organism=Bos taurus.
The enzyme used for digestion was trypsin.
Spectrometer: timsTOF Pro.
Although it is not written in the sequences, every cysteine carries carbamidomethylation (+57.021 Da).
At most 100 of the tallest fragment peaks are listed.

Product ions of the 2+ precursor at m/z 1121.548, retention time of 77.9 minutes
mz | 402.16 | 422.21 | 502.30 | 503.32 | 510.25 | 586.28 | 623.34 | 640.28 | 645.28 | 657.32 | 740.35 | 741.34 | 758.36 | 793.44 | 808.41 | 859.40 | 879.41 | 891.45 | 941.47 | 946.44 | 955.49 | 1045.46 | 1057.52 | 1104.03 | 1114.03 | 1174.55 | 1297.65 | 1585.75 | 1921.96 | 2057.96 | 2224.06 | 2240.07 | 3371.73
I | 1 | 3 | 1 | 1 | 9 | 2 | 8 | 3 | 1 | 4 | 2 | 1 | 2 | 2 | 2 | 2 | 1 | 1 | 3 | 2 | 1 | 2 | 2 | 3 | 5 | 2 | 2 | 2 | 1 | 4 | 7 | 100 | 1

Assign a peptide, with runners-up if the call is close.
AIASNEATTSDLQM[+15.9949]AVLSFEK
Match confidence: 0.99

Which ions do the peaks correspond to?
mz,ion
510.25,y4
623.34,y5
793.44,y7
2057.96,y19
586.28,b6
657.32,b7
758.36,b8
859.40,b9
946.44,b10
1174.55,b12
640.28,b7-NH3
740.35,b8-H2O
741.34,b8-NH3
402.16,internal ASNE

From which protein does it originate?
Ubiquitin-like modifier-activating enzyme 6 (UBA6, A4FV03), residues 831 to 851.

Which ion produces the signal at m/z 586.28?
m/z 586.28 represents b6, namely the first 6 residues (AIASNE), charge 1+.

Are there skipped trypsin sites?
No site was missed.